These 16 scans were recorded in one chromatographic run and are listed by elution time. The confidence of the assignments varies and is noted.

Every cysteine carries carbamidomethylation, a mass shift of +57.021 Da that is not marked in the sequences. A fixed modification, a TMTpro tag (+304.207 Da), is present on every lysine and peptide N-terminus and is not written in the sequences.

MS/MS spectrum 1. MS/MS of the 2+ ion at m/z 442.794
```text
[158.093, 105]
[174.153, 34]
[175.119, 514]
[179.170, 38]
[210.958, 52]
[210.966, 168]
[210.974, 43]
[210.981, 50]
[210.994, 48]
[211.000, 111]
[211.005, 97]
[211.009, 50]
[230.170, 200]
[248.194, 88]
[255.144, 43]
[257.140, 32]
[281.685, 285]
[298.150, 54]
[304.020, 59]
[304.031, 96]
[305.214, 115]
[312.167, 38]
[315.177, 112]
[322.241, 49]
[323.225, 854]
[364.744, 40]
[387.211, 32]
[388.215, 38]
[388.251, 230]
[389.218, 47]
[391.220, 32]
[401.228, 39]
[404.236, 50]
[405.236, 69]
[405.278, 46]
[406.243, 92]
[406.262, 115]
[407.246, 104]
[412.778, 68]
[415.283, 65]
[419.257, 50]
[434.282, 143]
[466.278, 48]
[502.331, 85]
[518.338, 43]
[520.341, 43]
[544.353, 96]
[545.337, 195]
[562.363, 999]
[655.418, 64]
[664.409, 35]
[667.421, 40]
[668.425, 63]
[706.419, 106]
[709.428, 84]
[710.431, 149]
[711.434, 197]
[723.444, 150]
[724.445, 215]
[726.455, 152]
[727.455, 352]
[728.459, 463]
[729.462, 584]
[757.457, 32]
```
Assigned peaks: no ion series assigned
Putative IDs: unidentified
Precursor neutral mass: 883.573 Da

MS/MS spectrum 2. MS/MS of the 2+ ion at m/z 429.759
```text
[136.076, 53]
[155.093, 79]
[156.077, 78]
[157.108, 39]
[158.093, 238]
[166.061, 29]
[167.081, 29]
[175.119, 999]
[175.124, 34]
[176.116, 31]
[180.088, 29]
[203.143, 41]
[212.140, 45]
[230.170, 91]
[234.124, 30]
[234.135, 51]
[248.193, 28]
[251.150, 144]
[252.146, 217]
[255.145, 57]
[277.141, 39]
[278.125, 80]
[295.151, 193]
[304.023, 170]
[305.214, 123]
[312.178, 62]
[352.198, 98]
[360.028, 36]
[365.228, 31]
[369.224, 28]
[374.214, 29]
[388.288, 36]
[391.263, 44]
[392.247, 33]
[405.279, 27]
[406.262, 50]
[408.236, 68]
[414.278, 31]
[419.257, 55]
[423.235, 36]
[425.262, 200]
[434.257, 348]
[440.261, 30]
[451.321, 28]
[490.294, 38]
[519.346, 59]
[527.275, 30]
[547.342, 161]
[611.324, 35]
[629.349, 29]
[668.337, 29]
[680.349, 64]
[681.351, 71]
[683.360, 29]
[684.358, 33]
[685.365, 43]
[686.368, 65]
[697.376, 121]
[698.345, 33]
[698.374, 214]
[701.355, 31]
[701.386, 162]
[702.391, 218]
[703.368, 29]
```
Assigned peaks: no ion series assigned
Putative IDs: unidentified
Precursor neutral mass: 857.503 Da

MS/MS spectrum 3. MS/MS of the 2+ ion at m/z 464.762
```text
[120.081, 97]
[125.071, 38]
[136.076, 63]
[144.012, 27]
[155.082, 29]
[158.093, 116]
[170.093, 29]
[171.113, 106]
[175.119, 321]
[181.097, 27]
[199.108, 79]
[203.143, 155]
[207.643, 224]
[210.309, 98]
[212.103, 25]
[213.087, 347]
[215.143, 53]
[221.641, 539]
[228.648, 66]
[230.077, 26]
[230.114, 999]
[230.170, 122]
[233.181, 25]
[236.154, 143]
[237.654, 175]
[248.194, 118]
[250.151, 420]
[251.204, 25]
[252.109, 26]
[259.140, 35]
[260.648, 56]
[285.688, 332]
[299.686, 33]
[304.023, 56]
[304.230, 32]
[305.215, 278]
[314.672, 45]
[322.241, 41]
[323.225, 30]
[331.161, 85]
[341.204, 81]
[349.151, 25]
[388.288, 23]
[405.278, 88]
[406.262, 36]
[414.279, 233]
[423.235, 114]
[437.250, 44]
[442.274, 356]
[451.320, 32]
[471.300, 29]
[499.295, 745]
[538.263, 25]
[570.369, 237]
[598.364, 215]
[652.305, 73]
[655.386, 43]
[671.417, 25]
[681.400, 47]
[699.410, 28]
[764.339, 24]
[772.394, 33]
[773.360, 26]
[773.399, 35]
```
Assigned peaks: no ion series assigned
Putative IDs: no peptide assigned
Precursor neutral mass: 927.509 Da

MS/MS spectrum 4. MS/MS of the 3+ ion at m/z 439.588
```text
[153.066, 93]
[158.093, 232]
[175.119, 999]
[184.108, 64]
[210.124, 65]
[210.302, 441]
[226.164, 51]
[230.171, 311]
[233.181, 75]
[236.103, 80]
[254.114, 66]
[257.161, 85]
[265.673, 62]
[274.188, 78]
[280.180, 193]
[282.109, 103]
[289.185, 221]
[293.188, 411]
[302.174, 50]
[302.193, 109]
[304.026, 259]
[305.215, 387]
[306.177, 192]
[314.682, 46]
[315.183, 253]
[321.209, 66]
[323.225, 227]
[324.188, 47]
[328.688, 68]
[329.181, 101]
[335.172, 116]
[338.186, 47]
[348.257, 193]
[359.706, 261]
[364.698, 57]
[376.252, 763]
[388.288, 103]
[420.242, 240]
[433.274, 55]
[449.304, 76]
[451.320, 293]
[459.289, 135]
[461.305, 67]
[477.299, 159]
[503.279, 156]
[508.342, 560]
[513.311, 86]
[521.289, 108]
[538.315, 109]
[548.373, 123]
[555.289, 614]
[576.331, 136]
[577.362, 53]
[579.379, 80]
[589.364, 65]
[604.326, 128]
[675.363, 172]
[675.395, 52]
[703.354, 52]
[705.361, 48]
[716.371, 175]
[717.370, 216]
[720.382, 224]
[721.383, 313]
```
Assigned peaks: no ion series assigned
Putative IDs: unassigned
Precursor neutral mass: 1315.742 Da

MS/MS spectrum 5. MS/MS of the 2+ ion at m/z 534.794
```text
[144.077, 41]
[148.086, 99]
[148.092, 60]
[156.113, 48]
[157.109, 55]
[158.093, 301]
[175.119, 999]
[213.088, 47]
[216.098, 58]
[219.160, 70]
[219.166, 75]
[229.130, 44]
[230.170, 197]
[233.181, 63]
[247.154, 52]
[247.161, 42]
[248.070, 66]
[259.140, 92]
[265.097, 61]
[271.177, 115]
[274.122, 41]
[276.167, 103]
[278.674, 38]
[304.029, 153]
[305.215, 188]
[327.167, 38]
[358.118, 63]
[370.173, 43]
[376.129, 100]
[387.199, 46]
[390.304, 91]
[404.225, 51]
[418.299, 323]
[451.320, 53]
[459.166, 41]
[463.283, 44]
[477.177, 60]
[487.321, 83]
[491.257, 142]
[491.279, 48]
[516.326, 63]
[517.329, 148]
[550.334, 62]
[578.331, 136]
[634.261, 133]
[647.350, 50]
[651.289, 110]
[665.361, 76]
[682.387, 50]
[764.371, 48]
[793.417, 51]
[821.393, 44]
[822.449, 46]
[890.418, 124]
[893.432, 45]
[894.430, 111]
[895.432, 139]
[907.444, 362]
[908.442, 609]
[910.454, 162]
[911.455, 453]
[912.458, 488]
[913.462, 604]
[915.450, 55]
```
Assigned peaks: 157.109 y1-H2O | 158.093 y1-NH3 | 175.119 y1 | 229.130 y2-NH3 | 305.215 tag ion | 387.199 y4-NH3 | 390.304 a1 | 404.225 y4 | 418.299 b1 | 491.257 y5 | 550.334 a2 | 578.331 b2 | 634.261 y6-NH3 | 647.350 b3-H2O | 651.289 y6 | 665.361 b3
Putative IDs:
1) ICSASAR: 40%
Precursor neutral mass: 1067.573 Da

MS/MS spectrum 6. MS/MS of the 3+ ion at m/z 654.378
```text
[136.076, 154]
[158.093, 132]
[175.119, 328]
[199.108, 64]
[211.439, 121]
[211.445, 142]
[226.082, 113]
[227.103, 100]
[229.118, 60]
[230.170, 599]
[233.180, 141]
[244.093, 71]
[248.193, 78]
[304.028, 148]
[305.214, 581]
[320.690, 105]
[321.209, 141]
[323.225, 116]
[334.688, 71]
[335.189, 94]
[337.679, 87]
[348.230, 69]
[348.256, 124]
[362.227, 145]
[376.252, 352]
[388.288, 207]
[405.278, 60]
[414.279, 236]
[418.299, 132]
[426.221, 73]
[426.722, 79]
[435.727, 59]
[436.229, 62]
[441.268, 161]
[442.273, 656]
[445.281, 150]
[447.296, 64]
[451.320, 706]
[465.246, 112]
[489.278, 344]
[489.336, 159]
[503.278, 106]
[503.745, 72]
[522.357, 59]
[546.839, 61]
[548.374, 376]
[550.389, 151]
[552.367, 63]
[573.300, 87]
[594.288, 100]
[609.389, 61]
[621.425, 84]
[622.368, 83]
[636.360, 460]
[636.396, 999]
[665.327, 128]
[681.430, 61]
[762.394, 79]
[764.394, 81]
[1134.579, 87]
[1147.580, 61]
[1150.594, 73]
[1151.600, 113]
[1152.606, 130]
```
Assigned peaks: 305.214 tag ion | 451.320 y1 | 465.246 b1 | 548.374 y2 | 594.288 b2 | 665.327 b3 | 764.394 b4
Putative IDs:
1) CEAVCGKPK: 80%
Precursor neutral mass: 1960.112 Da

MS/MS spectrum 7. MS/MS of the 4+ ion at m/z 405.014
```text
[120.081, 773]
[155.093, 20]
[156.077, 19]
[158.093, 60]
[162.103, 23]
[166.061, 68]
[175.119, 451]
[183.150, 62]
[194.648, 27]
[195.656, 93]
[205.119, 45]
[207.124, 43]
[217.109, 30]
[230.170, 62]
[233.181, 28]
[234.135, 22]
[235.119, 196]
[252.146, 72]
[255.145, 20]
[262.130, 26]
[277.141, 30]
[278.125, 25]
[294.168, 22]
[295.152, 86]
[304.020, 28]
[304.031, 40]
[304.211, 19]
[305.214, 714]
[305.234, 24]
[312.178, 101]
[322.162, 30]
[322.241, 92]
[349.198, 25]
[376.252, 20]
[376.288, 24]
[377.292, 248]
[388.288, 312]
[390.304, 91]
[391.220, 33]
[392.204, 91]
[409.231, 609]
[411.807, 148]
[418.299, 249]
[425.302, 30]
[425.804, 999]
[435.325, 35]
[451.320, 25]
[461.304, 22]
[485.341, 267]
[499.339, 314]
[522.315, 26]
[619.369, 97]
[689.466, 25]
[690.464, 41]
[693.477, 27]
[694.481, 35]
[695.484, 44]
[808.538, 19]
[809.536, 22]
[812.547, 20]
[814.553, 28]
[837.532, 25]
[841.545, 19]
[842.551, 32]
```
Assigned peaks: no ion series assigned
Putative IDs: unknown
Precursor neutral mass: 1616.027 Da

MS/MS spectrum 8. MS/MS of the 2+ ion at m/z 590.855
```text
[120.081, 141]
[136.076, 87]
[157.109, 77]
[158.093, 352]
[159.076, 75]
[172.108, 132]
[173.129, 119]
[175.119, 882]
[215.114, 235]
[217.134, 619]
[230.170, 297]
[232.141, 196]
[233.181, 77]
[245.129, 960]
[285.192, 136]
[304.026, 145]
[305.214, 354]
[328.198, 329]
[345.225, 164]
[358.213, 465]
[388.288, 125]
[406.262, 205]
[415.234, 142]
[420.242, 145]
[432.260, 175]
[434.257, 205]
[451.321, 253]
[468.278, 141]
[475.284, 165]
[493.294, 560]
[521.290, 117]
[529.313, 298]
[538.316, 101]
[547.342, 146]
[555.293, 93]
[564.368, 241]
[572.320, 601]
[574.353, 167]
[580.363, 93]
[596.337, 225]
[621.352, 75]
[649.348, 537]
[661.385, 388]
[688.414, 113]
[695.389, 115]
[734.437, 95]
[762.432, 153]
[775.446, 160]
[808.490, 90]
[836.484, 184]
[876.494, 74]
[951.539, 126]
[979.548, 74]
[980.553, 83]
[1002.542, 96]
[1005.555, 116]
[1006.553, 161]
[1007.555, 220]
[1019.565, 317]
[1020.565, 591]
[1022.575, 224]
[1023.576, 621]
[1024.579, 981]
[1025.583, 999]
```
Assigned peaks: 120.081 Imm-F | 157.109 y1-H2O | 158.093 y1-NH3 | 175.119 y1 | 215.114 y2-NH3 | 232.141 y2 | 305.214 tag ion | 328.198 y3-NH3 | 345.225 y3 | 358.213 int(PFL) | 406.262 b1 | 415.234 int(PFLG) | 475.284 b2-H2O | 493.294 b2 | 564.368 a3 | 572.320 y5-NH3 | 574.353 b3-H2O | 688.414 y6 | 775.446 y7 | 808.490 a5 | 836.484 b5
Putative IDs:
1) TSVPFLGR: 70%
Precursor neutral mass: 1179.695 Da

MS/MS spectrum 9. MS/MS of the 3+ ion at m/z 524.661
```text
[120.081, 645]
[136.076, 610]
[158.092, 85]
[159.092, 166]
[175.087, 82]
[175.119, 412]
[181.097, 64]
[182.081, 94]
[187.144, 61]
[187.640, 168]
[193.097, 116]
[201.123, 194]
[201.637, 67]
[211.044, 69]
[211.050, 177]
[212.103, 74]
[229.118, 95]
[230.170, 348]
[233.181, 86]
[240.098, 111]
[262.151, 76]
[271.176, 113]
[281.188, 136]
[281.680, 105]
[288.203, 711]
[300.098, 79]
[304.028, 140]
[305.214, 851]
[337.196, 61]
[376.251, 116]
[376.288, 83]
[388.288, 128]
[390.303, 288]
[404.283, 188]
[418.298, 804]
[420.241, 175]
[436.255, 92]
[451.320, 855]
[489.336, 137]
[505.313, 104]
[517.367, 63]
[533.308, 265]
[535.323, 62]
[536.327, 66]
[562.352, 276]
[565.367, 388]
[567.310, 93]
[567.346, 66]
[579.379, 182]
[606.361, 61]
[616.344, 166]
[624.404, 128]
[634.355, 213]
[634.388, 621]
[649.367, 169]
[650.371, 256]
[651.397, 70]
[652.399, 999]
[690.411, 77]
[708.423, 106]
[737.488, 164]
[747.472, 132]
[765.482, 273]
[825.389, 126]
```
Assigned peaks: 120.081 Imm-F | 201.123 int(SI) | 229.118 int(VE) | 281.680 y2-NH3(2+) | 305.214 tag ion | 390.303 a1 | 418.298 b1 | 451.320 y1 | 562.352 y2-NH3 | 565.367 b2 | 579.379 y2 | 624.404 a3 | 634.388 b3-H2O | 652.399 b3 | 690.411 y3-H2O | 708.423 y3 | 737.488 a4 | 747.472 b4-H2O | 765.482 b4
Putative IDs:
1) IFSIVEQK: 95%
Matched intensity: 51%; Protein match: Histidine--tRNA ligase, cytoplasmic (Hars1, Q4QQV4); Precursor neutral mass: 1570.961 Da; Order taken from the database: none

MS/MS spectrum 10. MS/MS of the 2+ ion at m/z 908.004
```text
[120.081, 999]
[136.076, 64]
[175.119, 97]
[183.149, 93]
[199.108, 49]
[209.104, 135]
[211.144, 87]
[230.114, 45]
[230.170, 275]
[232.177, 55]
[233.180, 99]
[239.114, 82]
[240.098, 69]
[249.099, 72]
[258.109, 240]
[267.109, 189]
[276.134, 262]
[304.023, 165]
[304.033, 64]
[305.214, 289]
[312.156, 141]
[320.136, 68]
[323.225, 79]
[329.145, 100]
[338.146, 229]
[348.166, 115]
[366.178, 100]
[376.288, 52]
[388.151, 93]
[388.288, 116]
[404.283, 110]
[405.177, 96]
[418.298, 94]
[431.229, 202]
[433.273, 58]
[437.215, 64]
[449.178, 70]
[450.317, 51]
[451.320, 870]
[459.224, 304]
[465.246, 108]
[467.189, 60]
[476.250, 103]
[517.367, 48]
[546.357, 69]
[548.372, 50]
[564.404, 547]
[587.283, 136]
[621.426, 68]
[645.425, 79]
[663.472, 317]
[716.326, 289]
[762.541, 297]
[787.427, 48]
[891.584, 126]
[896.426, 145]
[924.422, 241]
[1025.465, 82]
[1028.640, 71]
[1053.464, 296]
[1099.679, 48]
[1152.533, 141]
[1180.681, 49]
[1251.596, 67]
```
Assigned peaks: no ion series assigned
Putative IDs: no peptide assigned
Precursor neutral mass: 1813.993 Da

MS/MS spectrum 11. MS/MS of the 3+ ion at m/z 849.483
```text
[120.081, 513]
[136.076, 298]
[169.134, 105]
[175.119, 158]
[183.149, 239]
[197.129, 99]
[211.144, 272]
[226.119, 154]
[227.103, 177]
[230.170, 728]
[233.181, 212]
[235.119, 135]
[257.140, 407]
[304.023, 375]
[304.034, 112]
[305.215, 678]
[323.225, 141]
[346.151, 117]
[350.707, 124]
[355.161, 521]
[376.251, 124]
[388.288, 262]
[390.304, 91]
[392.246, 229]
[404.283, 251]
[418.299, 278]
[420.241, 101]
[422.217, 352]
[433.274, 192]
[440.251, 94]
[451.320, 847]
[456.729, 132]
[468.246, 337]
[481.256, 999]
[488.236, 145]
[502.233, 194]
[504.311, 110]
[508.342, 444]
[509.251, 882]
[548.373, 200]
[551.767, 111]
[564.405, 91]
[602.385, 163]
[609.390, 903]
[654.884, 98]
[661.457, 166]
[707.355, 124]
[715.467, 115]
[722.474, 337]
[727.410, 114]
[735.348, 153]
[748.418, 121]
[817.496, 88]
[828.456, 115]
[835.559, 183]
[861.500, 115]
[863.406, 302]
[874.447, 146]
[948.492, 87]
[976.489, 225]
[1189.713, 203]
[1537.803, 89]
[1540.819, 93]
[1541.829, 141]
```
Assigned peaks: no ion series assigned
Putative IDs: unknown
Precursor neutral mass: 2545.427 Da

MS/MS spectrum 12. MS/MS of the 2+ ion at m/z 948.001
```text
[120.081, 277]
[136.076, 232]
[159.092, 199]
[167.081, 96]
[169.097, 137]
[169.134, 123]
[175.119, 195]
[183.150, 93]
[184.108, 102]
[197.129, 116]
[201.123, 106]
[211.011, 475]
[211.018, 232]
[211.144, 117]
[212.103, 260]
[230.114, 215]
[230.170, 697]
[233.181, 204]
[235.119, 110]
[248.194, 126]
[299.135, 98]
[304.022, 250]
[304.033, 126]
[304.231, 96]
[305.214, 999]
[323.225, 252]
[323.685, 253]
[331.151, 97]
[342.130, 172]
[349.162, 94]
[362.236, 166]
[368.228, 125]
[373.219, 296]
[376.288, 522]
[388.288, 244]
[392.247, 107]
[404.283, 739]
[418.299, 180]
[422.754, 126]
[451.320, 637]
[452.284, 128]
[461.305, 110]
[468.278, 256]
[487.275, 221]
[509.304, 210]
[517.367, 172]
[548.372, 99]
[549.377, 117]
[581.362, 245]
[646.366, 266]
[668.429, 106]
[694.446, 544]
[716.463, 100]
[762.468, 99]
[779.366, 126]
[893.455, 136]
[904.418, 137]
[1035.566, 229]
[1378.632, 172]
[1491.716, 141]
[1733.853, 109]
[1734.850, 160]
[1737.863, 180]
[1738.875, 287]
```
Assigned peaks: no ion series assigned
Putative IDs: unassigned
Precursor neutral mass: 1893.987 Da

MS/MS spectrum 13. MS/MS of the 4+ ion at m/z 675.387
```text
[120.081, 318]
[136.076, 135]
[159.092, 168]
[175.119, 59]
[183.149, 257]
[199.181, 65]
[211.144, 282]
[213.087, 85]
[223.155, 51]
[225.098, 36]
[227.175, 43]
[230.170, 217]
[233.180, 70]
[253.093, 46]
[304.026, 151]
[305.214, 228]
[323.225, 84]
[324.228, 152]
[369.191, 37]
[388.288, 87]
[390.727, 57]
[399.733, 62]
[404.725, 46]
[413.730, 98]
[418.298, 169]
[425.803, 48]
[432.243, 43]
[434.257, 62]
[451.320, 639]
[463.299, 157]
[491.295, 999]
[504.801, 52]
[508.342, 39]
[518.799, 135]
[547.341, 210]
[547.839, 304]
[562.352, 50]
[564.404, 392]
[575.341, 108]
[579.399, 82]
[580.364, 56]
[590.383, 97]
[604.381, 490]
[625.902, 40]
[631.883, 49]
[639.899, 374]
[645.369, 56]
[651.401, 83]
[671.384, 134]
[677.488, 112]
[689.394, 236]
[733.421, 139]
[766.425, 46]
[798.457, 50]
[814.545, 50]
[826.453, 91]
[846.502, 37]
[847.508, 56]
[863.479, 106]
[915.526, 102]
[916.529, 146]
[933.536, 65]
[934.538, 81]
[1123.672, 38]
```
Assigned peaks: no ion series assigned
Putative IDs: unidentified
Precursor neutral mass: 2697.519 Da
Seems to contain ions of: LEWLSLLPDAEK, charge 3, m/z 674.73; its peaks: 451.320 y1 | 547.341 b2 | 580.364 y2 | 651.401 y3 | 733.421 b3 | 766.425 y4 | 846.502 b4 | 863.479 y5 | 933.536 b5

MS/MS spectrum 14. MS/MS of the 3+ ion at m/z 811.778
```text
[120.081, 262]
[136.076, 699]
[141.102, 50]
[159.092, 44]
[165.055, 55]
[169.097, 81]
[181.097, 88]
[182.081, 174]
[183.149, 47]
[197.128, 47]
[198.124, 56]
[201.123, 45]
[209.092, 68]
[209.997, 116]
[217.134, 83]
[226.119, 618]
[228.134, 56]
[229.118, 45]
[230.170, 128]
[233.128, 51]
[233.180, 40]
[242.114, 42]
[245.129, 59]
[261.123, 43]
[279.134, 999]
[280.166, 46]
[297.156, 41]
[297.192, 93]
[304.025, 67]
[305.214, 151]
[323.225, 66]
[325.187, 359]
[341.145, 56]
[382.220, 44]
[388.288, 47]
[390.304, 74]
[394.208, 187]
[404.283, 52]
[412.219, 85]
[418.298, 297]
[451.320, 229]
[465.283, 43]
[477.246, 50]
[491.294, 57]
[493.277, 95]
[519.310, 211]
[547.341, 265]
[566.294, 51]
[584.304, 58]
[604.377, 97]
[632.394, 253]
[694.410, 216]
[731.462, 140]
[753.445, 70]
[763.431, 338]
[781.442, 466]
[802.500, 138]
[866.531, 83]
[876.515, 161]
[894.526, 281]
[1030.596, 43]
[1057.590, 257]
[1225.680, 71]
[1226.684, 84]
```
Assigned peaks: no ion series assigned
Putative IDs: none found
Precursor neutral mass: 2432.312 Da

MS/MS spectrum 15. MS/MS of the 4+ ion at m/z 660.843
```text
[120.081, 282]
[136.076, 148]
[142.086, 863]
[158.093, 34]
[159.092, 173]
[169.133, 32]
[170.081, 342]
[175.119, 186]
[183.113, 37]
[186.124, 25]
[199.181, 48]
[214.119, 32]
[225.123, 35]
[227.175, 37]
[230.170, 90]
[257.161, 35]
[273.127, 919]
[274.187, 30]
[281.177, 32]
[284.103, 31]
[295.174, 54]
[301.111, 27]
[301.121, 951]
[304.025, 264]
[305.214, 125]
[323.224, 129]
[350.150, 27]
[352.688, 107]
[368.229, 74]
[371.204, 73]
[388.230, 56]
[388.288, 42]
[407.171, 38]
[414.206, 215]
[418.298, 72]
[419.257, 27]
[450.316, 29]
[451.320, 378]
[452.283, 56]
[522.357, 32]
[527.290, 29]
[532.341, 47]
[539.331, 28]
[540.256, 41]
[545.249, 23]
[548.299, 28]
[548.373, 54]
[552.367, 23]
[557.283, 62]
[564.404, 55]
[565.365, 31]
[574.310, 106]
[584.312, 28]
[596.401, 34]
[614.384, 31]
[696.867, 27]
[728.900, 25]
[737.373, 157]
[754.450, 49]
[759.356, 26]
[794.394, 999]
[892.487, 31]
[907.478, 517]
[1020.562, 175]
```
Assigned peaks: no ion series assigned
Putative IDs: unassigned
Precursor neutral mass: 2639.343 Da

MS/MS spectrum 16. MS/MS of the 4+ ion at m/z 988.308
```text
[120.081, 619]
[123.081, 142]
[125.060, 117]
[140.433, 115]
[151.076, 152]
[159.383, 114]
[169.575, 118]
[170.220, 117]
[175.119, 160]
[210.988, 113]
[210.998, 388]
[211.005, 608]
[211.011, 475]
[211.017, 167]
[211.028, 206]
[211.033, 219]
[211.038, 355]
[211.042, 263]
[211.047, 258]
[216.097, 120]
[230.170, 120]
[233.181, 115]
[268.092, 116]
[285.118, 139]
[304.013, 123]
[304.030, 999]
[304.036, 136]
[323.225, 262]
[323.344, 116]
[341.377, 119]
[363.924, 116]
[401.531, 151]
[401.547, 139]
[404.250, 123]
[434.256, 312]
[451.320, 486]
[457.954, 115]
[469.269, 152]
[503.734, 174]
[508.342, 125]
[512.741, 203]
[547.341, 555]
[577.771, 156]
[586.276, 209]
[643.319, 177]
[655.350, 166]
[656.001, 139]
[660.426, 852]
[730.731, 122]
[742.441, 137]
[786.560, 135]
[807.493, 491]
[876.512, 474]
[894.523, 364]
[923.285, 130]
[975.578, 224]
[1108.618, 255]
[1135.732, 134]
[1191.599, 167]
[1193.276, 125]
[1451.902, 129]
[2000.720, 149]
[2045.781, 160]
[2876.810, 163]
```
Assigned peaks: no ion series assigned
Putative IDs: no reliable match
Precursor neutral mass: 3949.203 Da

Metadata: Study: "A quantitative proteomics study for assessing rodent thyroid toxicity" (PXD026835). The sample is from Rattus norvegicus. Male Wistar rats were fed the direct thyroid toxicant propylthiouracil or the indirect toxicant phenytoin at two doses for 2 or 4 weeks, or 4 weeks plus 2 weeks recovery, with vehicle-diet controls, to study thyroid toxicity by multi-omics. Liver and thyroid proteomes were measured in TMTpro 16-plex mixes, each combining treatment groups, controls and a pooled reference. The runs here are the two fractions of one liver TMT mix. Recorded for this sample: strain: Wistar (RjHan:WI), male; material: liver; fraction: 1. The digest was prepared with trypsin. The spectra come from Q Exactive HF, and fragmentation was by HCD.